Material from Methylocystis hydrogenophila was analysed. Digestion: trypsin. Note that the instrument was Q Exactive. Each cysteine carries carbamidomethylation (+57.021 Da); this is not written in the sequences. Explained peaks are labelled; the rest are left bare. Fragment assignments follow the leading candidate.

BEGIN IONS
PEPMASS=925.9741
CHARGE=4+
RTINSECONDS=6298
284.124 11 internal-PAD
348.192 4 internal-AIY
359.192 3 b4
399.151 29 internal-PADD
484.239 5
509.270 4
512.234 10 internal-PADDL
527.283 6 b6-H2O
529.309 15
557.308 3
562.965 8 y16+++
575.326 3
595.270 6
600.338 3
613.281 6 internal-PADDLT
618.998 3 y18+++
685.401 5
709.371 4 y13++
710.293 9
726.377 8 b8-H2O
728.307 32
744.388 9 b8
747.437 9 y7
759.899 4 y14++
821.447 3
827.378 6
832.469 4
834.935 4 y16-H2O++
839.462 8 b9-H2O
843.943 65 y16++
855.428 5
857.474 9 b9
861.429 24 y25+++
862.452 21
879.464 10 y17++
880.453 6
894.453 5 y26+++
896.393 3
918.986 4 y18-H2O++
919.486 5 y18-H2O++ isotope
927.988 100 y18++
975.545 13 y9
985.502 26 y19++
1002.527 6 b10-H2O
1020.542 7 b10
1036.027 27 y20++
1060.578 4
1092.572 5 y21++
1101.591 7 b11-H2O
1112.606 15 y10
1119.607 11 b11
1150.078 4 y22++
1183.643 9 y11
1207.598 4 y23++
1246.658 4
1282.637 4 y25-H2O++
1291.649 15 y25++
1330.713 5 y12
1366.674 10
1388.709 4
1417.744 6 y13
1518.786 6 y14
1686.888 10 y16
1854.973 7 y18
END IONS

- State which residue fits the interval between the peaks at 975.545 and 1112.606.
  Difference 137.061, in line with histidine (H) (residue mass 137.059).

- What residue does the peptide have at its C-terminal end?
  Arginine (R)

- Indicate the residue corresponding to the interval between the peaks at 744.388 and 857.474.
  The gap is 113.086, which matches leucine or isoleucine (L/I), residue mass 113.084.

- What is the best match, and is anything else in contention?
  GSITSVQAIYVPADDLTDPAPATSFAHLDATTVLSR (0.99)

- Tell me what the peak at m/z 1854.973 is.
  m/z 1854.973 = y18; the last 18 residues (PAPATSFAHLDATTVLSR), charge 1+.